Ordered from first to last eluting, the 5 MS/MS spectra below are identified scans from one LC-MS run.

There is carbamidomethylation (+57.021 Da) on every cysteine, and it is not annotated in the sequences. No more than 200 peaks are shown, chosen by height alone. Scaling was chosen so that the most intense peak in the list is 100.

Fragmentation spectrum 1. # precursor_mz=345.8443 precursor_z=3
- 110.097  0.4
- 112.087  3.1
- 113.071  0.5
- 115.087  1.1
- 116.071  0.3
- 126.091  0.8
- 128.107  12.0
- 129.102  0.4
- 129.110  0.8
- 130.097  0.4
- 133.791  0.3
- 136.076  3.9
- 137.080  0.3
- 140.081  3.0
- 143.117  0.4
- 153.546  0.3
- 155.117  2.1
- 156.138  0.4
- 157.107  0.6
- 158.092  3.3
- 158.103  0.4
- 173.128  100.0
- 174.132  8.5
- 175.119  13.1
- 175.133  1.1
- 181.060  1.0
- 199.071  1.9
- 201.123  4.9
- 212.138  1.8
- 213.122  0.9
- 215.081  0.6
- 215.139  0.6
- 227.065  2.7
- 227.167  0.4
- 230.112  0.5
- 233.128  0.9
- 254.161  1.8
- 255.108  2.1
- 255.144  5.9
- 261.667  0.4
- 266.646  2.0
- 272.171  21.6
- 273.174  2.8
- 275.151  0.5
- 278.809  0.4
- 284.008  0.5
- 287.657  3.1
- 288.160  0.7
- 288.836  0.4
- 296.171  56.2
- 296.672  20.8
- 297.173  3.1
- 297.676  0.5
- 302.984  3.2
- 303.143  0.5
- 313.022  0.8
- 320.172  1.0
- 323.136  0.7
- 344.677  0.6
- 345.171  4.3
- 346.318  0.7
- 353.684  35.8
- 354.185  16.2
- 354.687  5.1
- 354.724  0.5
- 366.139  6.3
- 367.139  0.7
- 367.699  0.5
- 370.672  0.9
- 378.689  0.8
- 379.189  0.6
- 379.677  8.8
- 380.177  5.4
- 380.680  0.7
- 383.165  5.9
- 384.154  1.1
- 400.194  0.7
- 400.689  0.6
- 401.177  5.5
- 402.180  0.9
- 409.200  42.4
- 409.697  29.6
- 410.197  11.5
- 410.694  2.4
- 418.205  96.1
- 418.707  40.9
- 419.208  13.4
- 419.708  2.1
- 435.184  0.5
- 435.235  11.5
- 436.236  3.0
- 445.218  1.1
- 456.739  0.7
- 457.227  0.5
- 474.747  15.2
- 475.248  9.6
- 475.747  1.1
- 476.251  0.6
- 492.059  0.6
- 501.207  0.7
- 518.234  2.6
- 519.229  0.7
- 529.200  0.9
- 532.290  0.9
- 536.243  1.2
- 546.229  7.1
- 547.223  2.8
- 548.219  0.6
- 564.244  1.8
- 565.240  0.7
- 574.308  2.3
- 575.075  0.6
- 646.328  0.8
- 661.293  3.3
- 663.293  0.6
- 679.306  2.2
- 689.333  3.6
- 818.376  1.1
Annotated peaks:
175.12 y1
272.17 y2
435.24 y3
296.17 y4^2
353.68 y5^2
418.21 y6^2
474.75 y7^2
201.12 b2
157.11 y1-18
158.09 y1-17
254.16 y2-18
255.14 y2-17
574.31 y4-17
287.66 y4-17^2
689.33 y5-17
818.38 y6-17
409.20 y6-18^2
173.13 a2
320.17 int. RY
383.17 int. EDR-18
401.18 int. EDR
564.24 int. EDRY
112.09 imm. R-17
136.08 imm. Y
137.08 imm. Y iso1
174.13 a2 iso1
175.13 a2 iso2
273.17 y2 iso1
288.16 y4-17^2 iso1
296.67 y4^2 iso1
297.17 y4^2 iso2
297.68 y4^2 iso3
354.19 y5^2 iso1
354.69 y5^2 iso2
402.18 int. EDR iso1
418.71 y6^2 iso1
419.21 y6^2 iso2
419.71 y6^2 iso3
436.24 y3 iso1
475.25 y7^2 iso1
475.75 y7^2 iso2
476.25 y7^2 iso3
Leading candidate: SIEDRYPR, 99%
Protein: FAS-associated death domain protein (FADD, Q13158)

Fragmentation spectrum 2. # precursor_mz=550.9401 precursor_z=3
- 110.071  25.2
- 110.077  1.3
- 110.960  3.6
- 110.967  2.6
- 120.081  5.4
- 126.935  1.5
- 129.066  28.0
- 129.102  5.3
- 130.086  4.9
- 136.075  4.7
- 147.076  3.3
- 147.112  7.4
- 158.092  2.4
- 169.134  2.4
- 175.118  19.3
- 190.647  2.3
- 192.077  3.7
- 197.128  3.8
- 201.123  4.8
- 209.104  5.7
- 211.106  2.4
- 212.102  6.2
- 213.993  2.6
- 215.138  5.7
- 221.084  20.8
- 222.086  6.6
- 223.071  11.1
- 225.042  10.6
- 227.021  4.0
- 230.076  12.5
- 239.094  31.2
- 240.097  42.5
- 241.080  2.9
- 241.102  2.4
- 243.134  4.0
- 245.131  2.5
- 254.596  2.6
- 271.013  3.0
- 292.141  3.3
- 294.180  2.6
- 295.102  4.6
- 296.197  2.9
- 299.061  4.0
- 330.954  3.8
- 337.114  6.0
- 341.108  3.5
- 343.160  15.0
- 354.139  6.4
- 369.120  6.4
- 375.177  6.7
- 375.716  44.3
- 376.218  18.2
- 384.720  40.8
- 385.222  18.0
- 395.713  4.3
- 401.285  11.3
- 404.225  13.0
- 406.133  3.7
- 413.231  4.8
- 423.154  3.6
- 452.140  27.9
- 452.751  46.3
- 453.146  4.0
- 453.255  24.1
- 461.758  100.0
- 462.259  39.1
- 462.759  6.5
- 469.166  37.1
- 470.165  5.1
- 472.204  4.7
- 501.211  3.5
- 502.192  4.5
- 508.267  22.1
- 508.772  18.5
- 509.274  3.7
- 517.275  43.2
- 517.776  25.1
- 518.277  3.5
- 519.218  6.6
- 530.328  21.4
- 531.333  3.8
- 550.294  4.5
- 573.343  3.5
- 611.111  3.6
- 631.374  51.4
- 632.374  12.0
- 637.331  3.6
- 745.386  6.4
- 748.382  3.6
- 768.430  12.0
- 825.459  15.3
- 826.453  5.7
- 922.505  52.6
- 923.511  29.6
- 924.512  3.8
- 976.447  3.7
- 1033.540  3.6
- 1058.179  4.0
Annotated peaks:
175.12 y1
401.29 y3
530.33 y4
631.37 y5
768.43 y6
384.72 y6^2
825.46 y7
413.23 y7^2
922.51 y8
461.76 y8^2
158.09 y1-17
375.72 y6-18^2
404.23 y7-18^2
452.75 y8-18^2
1033.54 y9-18
517.28 y9-18^2
240.10 b2-18
241.08 b2-17
354.14 b3-18
469.17 b4-18
215.14 int. LE-28
230.08 int. ND
243.13 int. LE
292.14 int. PGH
343.16 int. NDL
472.20 int. NDLE
110.07 imm. H
241.10 b2-18 iso1
376.22 y6-18^2 iso1
385.22 y6^2 iso1
453.26 y8-18^2 iso1
462.26 y8^2 iso1
462.76 y8^2 iso2
470.17 b4-18 iso1
517.78 y9-18^2 iso1
518.28 y9-18^2 iso2
531.33 y4 iso1
632.37 y5 iso1
923.51 y8 iso1
924.51 y8 iso2
Leading candidate: EQNDLEPGHTELLR, 99%
Protein: FAS-associated death domain protein (FADD, Q13158)

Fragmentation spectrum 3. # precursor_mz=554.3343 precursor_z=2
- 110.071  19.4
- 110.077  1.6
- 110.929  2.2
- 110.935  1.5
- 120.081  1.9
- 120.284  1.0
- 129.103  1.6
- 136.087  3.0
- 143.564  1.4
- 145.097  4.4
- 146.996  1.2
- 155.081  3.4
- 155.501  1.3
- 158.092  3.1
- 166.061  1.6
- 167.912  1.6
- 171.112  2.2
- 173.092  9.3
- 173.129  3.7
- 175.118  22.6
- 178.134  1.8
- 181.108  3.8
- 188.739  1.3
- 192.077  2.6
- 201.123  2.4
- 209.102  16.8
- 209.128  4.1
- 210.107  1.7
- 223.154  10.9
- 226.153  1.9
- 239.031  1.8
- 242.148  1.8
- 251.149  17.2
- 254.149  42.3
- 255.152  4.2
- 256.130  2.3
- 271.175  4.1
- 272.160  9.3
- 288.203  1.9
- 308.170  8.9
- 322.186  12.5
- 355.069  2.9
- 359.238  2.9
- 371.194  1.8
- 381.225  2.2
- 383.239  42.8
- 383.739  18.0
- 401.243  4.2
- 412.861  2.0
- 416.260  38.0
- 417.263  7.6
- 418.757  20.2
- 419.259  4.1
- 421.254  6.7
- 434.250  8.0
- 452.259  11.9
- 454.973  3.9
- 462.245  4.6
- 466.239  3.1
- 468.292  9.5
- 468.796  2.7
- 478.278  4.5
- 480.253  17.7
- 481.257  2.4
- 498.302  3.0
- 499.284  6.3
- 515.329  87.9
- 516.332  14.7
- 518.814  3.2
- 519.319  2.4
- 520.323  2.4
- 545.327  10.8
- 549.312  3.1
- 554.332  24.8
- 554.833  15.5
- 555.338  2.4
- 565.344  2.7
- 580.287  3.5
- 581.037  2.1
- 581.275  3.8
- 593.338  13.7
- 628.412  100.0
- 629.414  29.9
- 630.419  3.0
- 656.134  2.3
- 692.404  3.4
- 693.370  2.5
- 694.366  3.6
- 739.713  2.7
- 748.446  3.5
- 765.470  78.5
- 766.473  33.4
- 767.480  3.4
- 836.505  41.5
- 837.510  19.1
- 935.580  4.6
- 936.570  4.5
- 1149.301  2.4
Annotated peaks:
175.12 y1
288.20 y2
359.24 y3
416.26 y4
515.33 y5
628.41 y6
765.47 y7
383.24 y7^2
836.51 y8
418.76 y8^2
935.58 y9
468.29 y9^2
518.81 y10^2
173.09 b2
272.16 b3
480.25 b5
593.34 b6
692.40 b7
158.09 y1-17
271.18 y2-17
498.30 y5-17
748.45 y7-17
155.08 b2-18
254.15 b3-18
462.25 b5-18
145.10 a2
452.26 a5
565.34 a6
545.33 parent-18^2
554.33 parent^2
171.11 int. VA
173.13 int. TV-28
181.11 int. AH-28
201.12 int. TV
209.10 int. AH
223.15 int. HL-28
242.15 int. GAL
251.15 int. HL
308.17 int. VAH
322.19 int. AHL
421.25 int. VAHL
110.07 imm. H
210.11 int. AH iso1
255.15 b3-18 iso1
383.74 y7^2 iso1
417.26 y4 iso1
419.26 y8^2 iso1
468.80 y9^2 iso1
481.26 b5 iso1
516.33 y5 iso1
519.32 y10^2 iso1
554.83 parent^2 iso1
555.34 parent^2 iso2
629.41 y6 iso1
630.42 y6 iso2
766.47 y7 iso1
767.48 y7 iso2
837.51 y8 iso1
Leading candidate: ATVAHLVGALR, 99%
Protein: FAS-associated death domain protein (FADD, Q13158)

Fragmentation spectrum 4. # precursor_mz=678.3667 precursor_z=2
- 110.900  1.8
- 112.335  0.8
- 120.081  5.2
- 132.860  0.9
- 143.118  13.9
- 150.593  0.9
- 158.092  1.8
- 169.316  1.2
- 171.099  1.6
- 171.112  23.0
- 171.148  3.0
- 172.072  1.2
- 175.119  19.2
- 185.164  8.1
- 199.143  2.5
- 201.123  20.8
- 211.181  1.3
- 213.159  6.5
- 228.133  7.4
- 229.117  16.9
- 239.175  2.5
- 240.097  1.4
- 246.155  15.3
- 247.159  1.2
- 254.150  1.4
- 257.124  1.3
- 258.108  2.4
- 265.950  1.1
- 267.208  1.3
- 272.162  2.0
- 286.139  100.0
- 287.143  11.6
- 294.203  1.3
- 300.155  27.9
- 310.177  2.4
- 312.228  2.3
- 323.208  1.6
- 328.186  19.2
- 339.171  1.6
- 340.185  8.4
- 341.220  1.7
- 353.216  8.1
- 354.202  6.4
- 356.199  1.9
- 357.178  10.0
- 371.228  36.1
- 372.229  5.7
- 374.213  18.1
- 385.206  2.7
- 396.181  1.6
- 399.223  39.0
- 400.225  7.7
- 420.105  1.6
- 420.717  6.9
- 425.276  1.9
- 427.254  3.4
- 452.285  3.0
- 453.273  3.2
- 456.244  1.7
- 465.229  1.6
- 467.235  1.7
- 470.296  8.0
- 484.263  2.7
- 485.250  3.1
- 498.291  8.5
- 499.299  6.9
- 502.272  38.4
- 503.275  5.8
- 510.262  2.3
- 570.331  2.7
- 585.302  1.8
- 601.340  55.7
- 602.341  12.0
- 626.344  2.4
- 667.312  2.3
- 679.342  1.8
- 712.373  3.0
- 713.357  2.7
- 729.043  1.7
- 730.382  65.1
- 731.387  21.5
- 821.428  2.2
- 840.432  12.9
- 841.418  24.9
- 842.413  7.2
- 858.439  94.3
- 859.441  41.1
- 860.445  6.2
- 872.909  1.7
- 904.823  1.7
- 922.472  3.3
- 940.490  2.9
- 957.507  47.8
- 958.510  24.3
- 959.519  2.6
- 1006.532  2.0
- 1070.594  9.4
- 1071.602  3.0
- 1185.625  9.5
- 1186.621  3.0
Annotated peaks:
175.12 y1
246.16 y2
374.21 y3
502.27 y4
601.34 y5
730.38 y6
858.44 y7
957.51 y8
1070.59 y9
1185.63 y10
171.11 b2
286.14 b3
399.22 b4
498.29 b5
626.34 b6
158.09 y1-17
484.26 y4-18
485.25 y4-17
712.37 y6-18
713.36 y6-17
357.18 y6-17^2
840.43 y7-18
841.42 y7-17
420.72 y7-18^2
940.49 y8-17
143.12 a2
371.23 a4
470.30 a5
185.16 int. LV-28
201.12 int. DL-28
213.16 int. LV
228.13 int. VQ
229.12 int. DL
240.10 int. QE-18
257.12 int. QQ
258.11 int. QE
300.16 int. ADL
328.19 int. DLV
341.22 int. LVQ
456.24 int. DLVQ
247.16 y2 iso1
287.14 b3 iso1
372.23 a4 iso1
400.23 b4 iso1
503.28 y4 iso1
602.34 y5 iso1
731.39 y6 iso1
859.44 y7 iso1
860.45 y7 iso2
958.51 y8 iso1
959.52 y8 iso2
1071.60 y9 iso1
1186.62 y10 iso1
Leading candidate: VADLVQEVQQAR, 99%
Protein: FAS-associated death domain protein (FADD, Q13158)

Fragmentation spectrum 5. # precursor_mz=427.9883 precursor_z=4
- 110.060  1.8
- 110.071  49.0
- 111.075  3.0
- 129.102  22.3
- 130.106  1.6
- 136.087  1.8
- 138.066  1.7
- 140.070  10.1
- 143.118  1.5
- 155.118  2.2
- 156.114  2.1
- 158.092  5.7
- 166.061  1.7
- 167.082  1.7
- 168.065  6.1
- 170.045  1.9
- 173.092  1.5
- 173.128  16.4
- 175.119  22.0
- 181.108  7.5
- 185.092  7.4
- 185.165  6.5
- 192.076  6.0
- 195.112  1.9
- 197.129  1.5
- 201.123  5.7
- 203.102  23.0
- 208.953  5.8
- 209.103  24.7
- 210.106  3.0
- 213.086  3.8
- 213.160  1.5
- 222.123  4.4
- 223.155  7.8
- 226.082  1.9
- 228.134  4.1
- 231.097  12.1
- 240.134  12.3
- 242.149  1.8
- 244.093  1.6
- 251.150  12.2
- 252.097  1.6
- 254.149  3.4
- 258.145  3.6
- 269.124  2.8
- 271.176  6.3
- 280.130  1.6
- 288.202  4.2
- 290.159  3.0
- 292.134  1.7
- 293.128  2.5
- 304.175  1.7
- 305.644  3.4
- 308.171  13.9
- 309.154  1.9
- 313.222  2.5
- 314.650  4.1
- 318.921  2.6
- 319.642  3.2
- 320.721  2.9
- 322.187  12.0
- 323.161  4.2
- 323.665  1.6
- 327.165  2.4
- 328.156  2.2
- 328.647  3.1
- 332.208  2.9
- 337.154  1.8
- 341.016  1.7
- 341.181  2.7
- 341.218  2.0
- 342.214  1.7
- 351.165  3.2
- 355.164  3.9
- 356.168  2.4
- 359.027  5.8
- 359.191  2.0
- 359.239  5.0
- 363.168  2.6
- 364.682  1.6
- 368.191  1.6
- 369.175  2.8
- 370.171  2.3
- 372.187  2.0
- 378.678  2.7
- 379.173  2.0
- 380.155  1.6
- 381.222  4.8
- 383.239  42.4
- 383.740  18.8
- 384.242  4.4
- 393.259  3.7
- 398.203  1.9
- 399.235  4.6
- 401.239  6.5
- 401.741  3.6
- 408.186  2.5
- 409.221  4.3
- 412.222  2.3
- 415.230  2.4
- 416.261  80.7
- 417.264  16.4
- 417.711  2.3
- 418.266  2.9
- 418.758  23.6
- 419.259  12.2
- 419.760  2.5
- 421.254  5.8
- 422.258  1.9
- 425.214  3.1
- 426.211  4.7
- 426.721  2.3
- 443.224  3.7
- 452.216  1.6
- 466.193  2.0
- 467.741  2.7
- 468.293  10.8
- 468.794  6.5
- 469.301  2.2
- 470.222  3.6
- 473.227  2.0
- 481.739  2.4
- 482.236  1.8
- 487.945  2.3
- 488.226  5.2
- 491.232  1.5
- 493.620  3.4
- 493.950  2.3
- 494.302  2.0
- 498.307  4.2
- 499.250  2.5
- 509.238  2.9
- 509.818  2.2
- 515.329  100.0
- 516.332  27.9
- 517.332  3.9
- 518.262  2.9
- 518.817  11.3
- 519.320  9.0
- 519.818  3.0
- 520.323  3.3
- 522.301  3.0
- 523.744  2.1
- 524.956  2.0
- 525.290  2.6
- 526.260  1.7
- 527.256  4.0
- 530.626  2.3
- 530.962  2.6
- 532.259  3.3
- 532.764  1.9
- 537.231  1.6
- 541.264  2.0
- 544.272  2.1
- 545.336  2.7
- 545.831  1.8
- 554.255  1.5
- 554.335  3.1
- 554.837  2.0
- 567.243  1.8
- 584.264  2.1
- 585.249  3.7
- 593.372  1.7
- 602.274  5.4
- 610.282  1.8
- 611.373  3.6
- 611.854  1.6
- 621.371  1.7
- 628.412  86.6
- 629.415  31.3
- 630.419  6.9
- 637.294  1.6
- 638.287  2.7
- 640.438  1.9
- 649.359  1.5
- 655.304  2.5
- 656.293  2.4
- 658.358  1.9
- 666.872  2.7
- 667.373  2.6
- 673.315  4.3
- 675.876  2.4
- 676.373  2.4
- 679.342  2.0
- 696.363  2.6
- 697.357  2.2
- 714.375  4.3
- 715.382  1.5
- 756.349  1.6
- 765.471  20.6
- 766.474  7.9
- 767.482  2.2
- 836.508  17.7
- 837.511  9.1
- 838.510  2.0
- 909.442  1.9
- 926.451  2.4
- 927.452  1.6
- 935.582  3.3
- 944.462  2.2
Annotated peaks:
175.12 y1
288.20 y2
359.24 y3
416.26 y4
515.33 y5
628.41 y6
765.47 y7
383.24 y7^2
836.51 y8
418.76 y8^2
935.58 y9
468.29 y9^2
518.82 y10^2
554.34 y11^2
675.88 y13^2
493.62 y14^3
231.10 b2
359.19 b3
602.27 b5
673.32 b6
944.46 b9
541.26 b10^2
158.09 y1-17
271.18 y2-17
342.21 y3-17
399.24 y4-17
498.31 y5-17
666.87 y13-18^2
213.09 b2-18
341.18 b3-18
470.22 b4-18
584.26 b5-18
585.25 b5-17
293.13 b5-17^2
655.30 b6-18
656.29 b6-17
328.16 b6-18^2
328.65 b6-17^2
756.35 b7-18
378.68 b7-18^2
379.17 b7-17^2
926.45 b9-18
532.26 b10-18^2
203.10 a2
173.09 int. AT
173.13 int. TV-28
181.11 int. AH-28
185.17 int. LV-28
201.12 int. TV
209.10 int. AH
213.16 int. LV
223.16 int. HL-28
226.08 int. EN-18
228.13 int. VGA
240.13 int. EK-18
242.15 int. GAL
244.09 int. EN
251.15 int. HL
258.15 int. EK
308.17 int. VAH
322.19 int. AHL
341.22 int. LVGA
372.19 int. KEN
409.22 int. TVAH
421.25 int. VAHL
443.22 int. KENA
110.07 imm. H
111.08 imm. H iso1
210.11 int. AH iso1
383.74 y7^2 iso1
384.24 y7^2 iso2
417.26 y4 iso1
418.27 y4 iso2
419.26 y8^2 iso1
419.76 y8^2 iso2
422.26 int. VAHL iso1
468.79 y9^2 iso1
516.33 y5 iso1
517.33 y5 iso2
519.32 y10^2 iso1
519.82 y10^2 iso2
520.32 y10^2 iso3
532.76 b10-18^2 iso1
554.84 y11^2 iso1
629.42 y6 iso1
630.42 y6 iso2
667.37 y13-18^2 iso1
676.37 y13^2 iso1
766.47 y7 iso1
767.48 y7 iso2
837.51 y8 iso1
838.51 y8 iso2
927.45 b9-18 iso1
Leading candidate: TEKENATVAHLVGALR, 99%
Protein: FAS-associated death domain protein (FADD, Q13158)

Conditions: Sample origin: Homo sapiens. MS2 fragmentation method: HCD.